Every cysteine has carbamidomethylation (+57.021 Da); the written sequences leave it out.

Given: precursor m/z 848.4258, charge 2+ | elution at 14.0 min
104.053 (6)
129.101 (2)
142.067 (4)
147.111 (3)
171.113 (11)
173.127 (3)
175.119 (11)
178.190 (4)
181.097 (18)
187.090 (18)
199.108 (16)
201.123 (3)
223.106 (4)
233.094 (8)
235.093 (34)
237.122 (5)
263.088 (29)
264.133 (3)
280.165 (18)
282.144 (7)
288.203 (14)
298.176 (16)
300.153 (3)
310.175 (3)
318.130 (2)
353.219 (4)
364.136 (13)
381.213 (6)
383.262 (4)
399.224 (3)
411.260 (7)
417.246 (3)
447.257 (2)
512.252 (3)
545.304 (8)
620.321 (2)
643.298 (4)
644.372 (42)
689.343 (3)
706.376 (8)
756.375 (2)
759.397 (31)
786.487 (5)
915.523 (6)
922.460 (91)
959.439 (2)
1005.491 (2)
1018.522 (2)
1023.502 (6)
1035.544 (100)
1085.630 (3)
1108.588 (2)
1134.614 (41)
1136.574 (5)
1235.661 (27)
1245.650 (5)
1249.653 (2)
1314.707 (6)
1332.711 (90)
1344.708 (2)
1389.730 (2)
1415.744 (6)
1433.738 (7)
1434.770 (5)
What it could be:
- MMTPTVLYDVQELR - 99%
Modified residues: none
Molecular formula: C74H122N18O23S2
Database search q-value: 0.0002
Assignments: y1 (175.119), y2 (288.203), y3 (417.246), y4 (545.304), y5 (644.372), y6 (759.397), y7 (922.460), y8 (1035.544), y9 (1134.614), y10 (1235.661), y11 (1332.711), b2 (263.088), b3 (364.136), y8-NH3 (1018.522), y11-H2O (1314.707), y12-H2O (1415.744), b6-H2O (643.298), b7-H2O (756.375), a2 (235.093), internal TP-CO (171.113), internal TV-CO (173.127), internal TP-H2O (181.097), internal TP (199.108), internal TV (201.123), internal MT (233.094), internal PTV-H2O (280.165), internal TPT-H2O (282.144), internal PTV (298.176), internal TPT (300.153), internal TPTV (399.224), internal PTVL (411.260), imm. M (104.053)

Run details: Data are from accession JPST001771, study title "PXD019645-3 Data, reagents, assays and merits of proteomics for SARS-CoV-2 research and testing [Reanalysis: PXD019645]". Recorded for this sample: material: cells. Protease for the digest: trypsin. The experiment used Orbitrap Fusion Lumos as its mass spectrometer.